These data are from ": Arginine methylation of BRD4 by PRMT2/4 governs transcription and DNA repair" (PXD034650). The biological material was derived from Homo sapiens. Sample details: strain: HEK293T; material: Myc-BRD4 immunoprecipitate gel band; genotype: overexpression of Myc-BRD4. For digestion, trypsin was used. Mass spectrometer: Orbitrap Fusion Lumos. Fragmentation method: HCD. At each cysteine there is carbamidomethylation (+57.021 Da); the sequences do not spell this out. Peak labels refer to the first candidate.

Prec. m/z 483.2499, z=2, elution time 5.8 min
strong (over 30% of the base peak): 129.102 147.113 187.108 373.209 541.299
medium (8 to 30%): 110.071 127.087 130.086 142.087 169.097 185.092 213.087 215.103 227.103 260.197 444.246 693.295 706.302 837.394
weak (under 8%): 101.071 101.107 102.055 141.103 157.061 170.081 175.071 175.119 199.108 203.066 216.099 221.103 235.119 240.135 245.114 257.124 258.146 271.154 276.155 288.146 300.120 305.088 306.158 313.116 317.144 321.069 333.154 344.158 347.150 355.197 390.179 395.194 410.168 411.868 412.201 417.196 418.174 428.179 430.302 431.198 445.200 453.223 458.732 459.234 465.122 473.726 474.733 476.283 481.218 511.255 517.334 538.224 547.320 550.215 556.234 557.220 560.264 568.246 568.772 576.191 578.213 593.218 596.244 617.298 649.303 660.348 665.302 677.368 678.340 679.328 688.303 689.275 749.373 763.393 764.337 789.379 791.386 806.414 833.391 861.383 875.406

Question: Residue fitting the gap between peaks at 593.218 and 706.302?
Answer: Measured gap 113.084 versus residue mass 113.084: a match to leucine or isoleucine (L/I).

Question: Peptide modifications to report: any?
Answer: Negative.

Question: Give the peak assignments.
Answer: y1 = 147.113, y2 = 260.197, y4 = 430.302, y5 = 517.334, y6 = 677.368, y7 = 837.394, b5 = 593.218, b6 = 706.302, y1-H2O = 129.102, y1-NH3 = 130.086, b5-NH3 = 576.191, b6-NH3 = 689.275, a1 = 101.107, prec-NH3 2+ = 474.733

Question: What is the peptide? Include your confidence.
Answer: KCCSGILK
Estimated confidence: near certain

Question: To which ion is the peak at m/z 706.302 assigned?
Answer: The ion observed at m/z 706.302 is b6. It represents the first 6 residues (KCCSGI), charge 1+.